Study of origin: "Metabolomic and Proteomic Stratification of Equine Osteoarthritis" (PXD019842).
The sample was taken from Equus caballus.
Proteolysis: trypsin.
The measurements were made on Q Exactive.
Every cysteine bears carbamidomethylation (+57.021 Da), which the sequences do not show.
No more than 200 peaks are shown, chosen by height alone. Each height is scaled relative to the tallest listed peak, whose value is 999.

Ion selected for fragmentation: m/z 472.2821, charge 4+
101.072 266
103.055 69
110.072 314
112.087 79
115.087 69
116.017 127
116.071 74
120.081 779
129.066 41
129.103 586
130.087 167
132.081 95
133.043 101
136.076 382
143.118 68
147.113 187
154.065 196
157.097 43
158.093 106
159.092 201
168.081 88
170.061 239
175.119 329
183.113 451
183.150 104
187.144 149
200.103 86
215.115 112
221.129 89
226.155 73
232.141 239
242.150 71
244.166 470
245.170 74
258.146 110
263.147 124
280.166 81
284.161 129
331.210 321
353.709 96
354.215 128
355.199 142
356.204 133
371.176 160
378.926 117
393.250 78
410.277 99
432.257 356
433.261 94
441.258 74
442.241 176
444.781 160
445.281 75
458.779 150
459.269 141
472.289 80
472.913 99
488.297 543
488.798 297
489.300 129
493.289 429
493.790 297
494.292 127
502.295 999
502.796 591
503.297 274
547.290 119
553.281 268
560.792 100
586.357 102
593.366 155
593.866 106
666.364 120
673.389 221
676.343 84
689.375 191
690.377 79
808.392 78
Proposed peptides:
1. AQRPPRPLSPISTIQPK (prob. 0.99)
Chemical formula: C84H144N26O23; Share of listed intensity explained: 37%; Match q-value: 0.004; Measured neutral mass: 1885.099 Da
Labelled peaks: 147.113 = y1, 244.166 = y2, 586.357 = y5, 673.389 = y6, 200.103 = b2, 353.709 = b6 2+, 458.779 = b8 2+, 502.295 = b9 2+, 129.103 = y1-H2O, 130.087 = y1-NH3, 226.155 = y2-H2O, 354.215 = y3-H2O, 355.199 = y3-NH3, 493.289 = b9-H2O 2+, 101.072 = immonium Q, 112.087 = immonium R-NH3, 245.170 = y2 13C, 493.790 = b9-H2O 2+ 13C, 494.292 = b9-H2O 2+ 13C2, 502.796 = b9 2+ 13C, 503.297 = b9 2+ 13C2